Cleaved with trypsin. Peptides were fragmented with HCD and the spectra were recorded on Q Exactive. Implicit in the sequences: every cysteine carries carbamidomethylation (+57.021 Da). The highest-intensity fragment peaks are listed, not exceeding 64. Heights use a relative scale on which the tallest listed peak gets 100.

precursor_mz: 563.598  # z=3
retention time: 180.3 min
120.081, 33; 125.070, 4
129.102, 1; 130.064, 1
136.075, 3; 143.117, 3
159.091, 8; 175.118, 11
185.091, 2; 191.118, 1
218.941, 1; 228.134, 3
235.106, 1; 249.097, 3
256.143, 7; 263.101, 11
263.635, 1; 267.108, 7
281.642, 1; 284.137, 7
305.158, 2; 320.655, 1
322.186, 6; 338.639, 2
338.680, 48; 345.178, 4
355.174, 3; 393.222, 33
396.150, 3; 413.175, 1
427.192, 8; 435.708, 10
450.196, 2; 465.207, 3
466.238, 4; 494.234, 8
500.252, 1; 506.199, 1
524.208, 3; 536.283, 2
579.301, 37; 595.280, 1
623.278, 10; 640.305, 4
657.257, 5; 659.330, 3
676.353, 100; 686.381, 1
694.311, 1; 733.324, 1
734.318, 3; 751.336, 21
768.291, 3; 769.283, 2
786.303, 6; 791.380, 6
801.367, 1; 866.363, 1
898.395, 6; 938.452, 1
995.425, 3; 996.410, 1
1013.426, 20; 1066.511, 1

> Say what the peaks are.
175.118: y1 +R | 322.186: y2 +F | 393.222: y3 +A | 579.301: y4 +W | 676.353: y5 +P | 338.680: y5²⁺ | 791.380: y6 +D | 938.452: y7 +F | 1066.511: y8 +Q | 228.134: b3 +GGI | 494.234: b5 +EH | 623.278: b6 +E | 751.336: b7 +Q | 898.395: b8 +F | 1013.426: b9 +D | 305.158: y2-NH3 | 281.642: y4-NH3²⁺ | 659.330: y5-NH3 | 733.324: b7-H2O | 995.425: b9-H2O | 996.410: b9-NH3 | 466.238: a5 | 595.280: a6 | 235.106: internal FD-CO | 249.097: internal EH-H2O | 256.143: internal PW-CO | 263.101: internal FD | 267.108: internal EH | 284.137: internal PW | 355.174: internal PWA | 396.150: internal EHE | 524.208: internal EHEQ | 120.081: immonium F | 159.091: immonium W

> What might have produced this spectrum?
GGIEHEQFDPWAFR
Probability correct: 99%
Alternative assignments: none

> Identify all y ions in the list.
y1, y2, y3, y4, y5, y6, y7 and y8.

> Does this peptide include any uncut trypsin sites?
No missed sites.

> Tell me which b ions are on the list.
b3, b5, b6, b7, b8 and b9.